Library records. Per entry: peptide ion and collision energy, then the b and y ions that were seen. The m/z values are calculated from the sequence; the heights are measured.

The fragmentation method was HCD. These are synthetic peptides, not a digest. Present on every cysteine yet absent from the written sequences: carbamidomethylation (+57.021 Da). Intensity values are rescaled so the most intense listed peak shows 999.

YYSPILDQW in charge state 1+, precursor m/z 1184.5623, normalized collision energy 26
m/z 1021.499; RelativeIntensity 11; annotation y8+
m/z 980.472; RelativeIntensity 246; annotation b8+
m/z 858.436; RelativeIntensity 378; annotation y7+
m/z 852.414; RelativeIntensity 203; annotation b7+
m/z 771.404; RelativeIntensity 999; annotation y6+
m/z 737.387; RelativeIntensity 305; annotation b6+
m/z 674.351; RelativeIntensity 17; annotation y5+
m/z 624.303; RelativeIntensity 243; annotation b5+
m/z 561.267; RelativeIntensity 139; annotation y4+
m/z 511.219; RelativeIntensity 50; annotation b4+
m/z 448.183; RelativeIntensity 48; annotation y3+
m/z 414.166; RelativeIntensity 78; annotation b3+
m/z 333.156; RelativeIntensity 92; annotation y2+
m/z 327.134; RelativeIntensity 31; annotation b2+
m/z 205.097; RelativeIntensity 3; annotation y1+

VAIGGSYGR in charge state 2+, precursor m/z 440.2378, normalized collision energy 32
m/z 780.400; RelativeIntensity 187; annotation y8+
m/z 709.363; RelativeIntensity 433; annotation y7+
m/z 596.279; RelativeIntensity 999; annotation y6+
m/z 539.257; RelativeIntensity 166; annotation y5+
m/z 482.236; RelativeIntensity 29; annotation y4+
m/z 395.204; RelativeIntensity 24; annotation y3+
m/z 355.185; RelativeIntensity 13; annotation y7++
m/z 284.197; RelativeIntensity 4; annotation b3+
m/z 232.140; RelativeIntensity 19; annotation y2+
m/z 175.119; RelativeIntensity 48; annotation y1+
m/z 171.113; RelativeIntensity 240; annotation b2+

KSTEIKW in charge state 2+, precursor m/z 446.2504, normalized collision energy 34
m/z 763.398; RelativeIntensity 538; annotation y6+
m/z 687.404; RelativeIntensity 373; annotation b6+
m/z 676.366; RelativeIntensity 189; annotation y5+
m/z 575.319; RelativeIntensity 73; annotation y4+
m/z 559.309; RelativeIntensity 593; annotation b5+
m/z 333.192; RelativeIntensity 953; annotation y2+
m/z 317.182; RelativeIntensity 28; annotation b3+
m/z 216.134; RelativeIntensity 146; annotation b2+
m/z 205.097; RelativeIntensity 908; annotation y1+
m/z 159.095; RelativeIntensity 999; annotation immonium W

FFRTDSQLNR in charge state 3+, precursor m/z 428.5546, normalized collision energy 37
m/z 882.410; RelativeIntensity 76; annotation b7+
m/z 833.411; RelativeIntensity 168; annotation y7+
m/z 754.352; RelativeIntensity 171; annotation b6+
m/z 732.363; RelativeIntensity 94; annotation y6+
m/z 667.320; RelativeIntensity 535; annotation b5+
m/z 617.337; RelativeIntensity 327; annotation y5+
m/z 568.794; RelativeIntensity 571; annotation y9++
m/z 552.293; RelativeIntensity 86; annotation b4+
m/z 530.305; RelativeIntensity 190; annotation y4+
m/z 495.260; RelativeIntensity 255; annotation y8++
m/z 451.245; RelativeIntensity 105; annotation b3+
m/z 402.246; RelativeIntensity 999; annotation y3+
m/z 334.164; RelativeIntensity 73; annotation b5++
m/z 295.144; RelativeIntensity 63; annotation b2+
m/z 289.162; RelativeIntensity 624; annotation y2+
m/z 226.126; RelativeIntensity 13; annotation b3++
m/z 175.119; RelativeIntensity 769; annotation y1+

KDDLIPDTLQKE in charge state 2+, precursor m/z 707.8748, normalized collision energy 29
m/z 1286.647; RelativeIntensity 52; annotation y11+
m/z 1267.689; RelativeIntensity 4; annotation b11+
m/z 1171.620; RelativeIntensity 46; annotation y10+
m/z 1139.594; RelativeIntensity 119; annotation b10+
m/z 1056.594; RelativeIntensity 35; annotation y9+
m/z 1011.536; RelativeIntensity 82; annotation b9+
m/z 943.509; RelativeIntensity 100; annotation y8+
m/z 898.452; RelativeIntensity 61; annotation b8+
m/z 830.425; RelativeIntensity 999; annotation y7+
m/z 797.404; RelativeIntensity 72; annotation b7+
m/z 733.373; RelativeIntensity 32; annotation y6+
m/z 682.377; RelativeIntensity 16; annotation b6+
m/z 634.348; RelativeIntensity 10; annotation b11++
m/z 618.346; RelativeIntensity 156; annotation y5+
m/z 585.324; RelativeIntensity 806; annotation b5+
m/z 570.301; RelativeIntensity 3; annotation b10++
m/z 517.298; RelativeIntensity 42; annotation y4+
m/z 472.240; RelativeIntensity 235; annotation b4+
m/z 449.729; RelativeIntensity 16; annotation b8++
m/z 404.214; RelativeIntensity 121; annotation y3+
m/z 359.156; RelativeIntensity 174; annotation b3+
m/z 276.155; RelativeIntensity 413; annotation y2+
m/z 244.129; RelativeIntensity 207; annotation b2+
m/z 148.060; RelativeIntensity 19; annotation y1+